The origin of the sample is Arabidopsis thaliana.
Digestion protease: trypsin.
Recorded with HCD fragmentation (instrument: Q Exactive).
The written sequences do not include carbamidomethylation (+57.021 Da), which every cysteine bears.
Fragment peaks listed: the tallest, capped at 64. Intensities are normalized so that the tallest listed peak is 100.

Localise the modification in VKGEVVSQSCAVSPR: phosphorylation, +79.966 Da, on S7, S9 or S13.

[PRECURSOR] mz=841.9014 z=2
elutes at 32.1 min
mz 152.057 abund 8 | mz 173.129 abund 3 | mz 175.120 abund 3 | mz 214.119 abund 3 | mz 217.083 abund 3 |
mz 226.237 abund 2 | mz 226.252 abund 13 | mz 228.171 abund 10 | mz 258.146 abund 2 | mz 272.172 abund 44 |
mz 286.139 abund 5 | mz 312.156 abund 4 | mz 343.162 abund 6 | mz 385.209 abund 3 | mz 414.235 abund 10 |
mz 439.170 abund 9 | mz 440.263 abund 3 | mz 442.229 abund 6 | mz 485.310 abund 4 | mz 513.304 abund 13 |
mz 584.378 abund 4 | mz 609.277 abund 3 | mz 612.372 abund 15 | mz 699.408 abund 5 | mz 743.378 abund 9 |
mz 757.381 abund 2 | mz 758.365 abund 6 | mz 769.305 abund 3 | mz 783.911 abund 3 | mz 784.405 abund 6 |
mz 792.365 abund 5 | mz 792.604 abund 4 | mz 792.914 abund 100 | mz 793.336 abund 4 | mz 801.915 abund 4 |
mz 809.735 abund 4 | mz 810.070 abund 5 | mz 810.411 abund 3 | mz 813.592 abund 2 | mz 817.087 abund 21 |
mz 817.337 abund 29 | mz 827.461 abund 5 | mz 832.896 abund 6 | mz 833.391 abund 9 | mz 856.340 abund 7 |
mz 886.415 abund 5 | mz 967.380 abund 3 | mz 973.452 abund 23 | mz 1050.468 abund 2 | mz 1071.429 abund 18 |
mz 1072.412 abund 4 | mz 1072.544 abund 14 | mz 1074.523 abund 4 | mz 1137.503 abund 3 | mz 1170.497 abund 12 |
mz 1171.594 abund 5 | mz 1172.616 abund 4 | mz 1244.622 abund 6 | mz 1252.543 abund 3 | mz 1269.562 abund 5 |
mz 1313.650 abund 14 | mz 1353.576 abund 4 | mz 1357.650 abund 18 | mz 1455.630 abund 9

Modification at S13 explains y3 at 439.170, b10 at 1074.523 and b12 at 1244.622; modification at S9 does not. Agreement with y3 at 439.170, y7 at 856.340 and b12 at 1244.622 is found for S13 but not for S7. The modification is on S13: VKGEVVSQSCAVS(ph)PR.

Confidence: near certain, 99%
Peak annotations: 175.120 [y1], 228.171 [b2], 272.172 [y2], 286.139 [int(GEV)], 385.209 [int(GEVV)], 414.235 [b4], 439.170 [y3], 440.263 [y4-98], 485.310 [a5], 513.304 [b5], 584.378 [a6], 609.277 [y5], 612.372 [b6], 699.408 [b7], 743.378 [y14-98^2], 758.365 [y7-98], 769.305 [y6], 792.365 [y14^2], 792.914 [precursor-98^2], 827.461 [b8], 832.896 [precursor-18^2], 833.391 [precursor-17^2], 856.340 [y7], 886.415 [y8-98], 967.380 [y8-17], 973.452 [y9-98], 1071.429 [y9], 1074.523 [b10], 1170.497 [y10], 1171.594 [y11-98], 1244.622 [b12], 1252.543 [y11-17], 1269.562 [y11], 1313.650 [b13-98], 1357.650 [y13-98], 1455.630 [y13]